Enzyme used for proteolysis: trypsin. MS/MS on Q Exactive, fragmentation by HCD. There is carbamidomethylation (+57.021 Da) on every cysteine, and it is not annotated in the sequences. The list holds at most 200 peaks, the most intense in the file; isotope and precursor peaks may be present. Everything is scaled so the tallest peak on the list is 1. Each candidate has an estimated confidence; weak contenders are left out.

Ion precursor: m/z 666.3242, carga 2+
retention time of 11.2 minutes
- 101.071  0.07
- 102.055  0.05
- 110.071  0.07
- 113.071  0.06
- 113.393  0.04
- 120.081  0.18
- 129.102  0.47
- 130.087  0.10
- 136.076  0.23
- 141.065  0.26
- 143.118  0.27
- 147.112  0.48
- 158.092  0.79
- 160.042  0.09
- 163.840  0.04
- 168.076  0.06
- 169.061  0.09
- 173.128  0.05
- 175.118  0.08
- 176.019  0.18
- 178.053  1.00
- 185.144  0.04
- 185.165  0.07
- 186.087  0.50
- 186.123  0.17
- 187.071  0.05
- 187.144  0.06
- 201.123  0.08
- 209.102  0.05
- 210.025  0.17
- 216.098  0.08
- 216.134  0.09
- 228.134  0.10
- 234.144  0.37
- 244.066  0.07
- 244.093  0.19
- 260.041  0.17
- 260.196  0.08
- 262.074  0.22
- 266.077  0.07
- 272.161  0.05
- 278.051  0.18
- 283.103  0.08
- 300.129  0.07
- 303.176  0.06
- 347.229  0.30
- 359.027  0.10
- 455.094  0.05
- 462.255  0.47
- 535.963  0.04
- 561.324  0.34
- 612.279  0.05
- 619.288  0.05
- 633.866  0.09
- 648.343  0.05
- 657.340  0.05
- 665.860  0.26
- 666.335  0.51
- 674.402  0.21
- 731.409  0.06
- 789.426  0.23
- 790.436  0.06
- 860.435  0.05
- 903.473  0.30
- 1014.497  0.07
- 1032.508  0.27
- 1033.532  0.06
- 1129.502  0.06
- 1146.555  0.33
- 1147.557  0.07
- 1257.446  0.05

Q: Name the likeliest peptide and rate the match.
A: NANENDLVDLSK
Probability correct: 0.99

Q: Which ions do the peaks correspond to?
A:
- y1, 147.11
- y2, 234.14
- y3, 347.23
- y4, 462.26
- y5, 561.32
- y6, 674.40
- y7, 789.43
- y8, 903.47
- y9, 1032.51
- y10, 1146.56
- b2, 186.09
- b3, 300.13
- y1-H2O, 129.10
- y1-NH3, 130.09
- y2-H2O, 216.13
- y9-H2O, 1014.50
- b2-H2O, 168.08
- b2-NH3, 169.06
- b3-NH3, 283.10
- a2, 158.09
- int LS-CO, 173.13
- int LS, 201.12
- int NE-CO, 216.10
- int NE, 244.09
- immonium E, 102.06
- y7 iso1, 790.44
- y10 iso1, 1147.56

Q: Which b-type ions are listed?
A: b2 and b3.

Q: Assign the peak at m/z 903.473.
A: m/z 903.473: y8, the last 8 residues (NDLVDLSK), charge 1+.

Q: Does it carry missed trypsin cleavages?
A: There are none.

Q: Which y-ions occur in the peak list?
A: y1, y2, y3, y4, y5, y6, y7, y8, y9 and y10.